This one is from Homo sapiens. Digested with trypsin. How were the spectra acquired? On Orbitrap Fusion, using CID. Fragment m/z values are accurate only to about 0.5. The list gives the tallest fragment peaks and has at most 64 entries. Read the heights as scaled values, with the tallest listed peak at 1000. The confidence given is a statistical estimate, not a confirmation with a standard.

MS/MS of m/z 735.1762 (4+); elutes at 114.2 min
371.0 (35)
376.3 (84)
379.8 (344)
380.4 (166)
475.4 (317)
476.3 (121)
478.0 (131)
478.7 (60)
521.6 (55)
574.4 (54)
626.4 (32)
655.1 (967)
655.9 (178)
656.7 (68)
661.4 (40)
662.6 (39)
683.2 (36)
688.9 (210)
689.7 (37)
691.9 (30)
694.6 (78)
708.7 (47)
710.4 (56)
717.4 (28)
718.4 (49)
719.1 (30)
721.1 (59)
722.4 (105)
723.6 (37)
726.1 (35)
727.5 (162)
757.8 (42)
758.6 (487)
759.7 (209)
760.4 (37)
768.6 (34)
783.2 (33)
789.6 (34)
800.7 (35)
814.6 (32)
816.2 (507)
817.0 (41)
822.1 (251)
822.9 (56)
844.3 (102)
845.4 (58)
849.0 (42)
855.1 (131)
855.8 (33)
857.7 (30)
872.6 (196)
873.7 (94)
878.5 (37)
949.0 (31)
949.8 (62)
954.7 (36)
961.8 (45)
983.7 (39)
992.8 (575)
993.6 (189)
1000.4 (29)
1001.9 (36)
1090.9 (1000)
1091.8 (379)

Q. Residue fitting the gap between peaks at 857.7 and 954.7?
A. The distance between the peaks is 97.0, which fits the residue mass of proline (P), 97.1.

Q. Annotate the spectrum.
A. 376.3 y1 +K(+229.16) | 475.4 y2 +V | 574.4 y3 +V | 758.6 y5 +PS | 379.8 y5++ | 857.7 y6 +V | 954.7 y7 +P | 478.0 y7++ | 626.4 y10++ +PLS | 655.1 b7++ | 800.7 b10++ +PPP | 844.3 b11++ +S | 949.0 b13++ +PL | 992.8 b14++ +S | 1090.9 b16++ +PV | 476.3 y2 isotope | 759.7 y5 isotope

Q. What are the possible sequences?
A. (+229.16)-QQSFC(+57.02)AK(+229.16)PPPSPLSPVPSVVK(+229.16) (firm)

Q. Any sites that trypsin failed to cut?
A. Zero.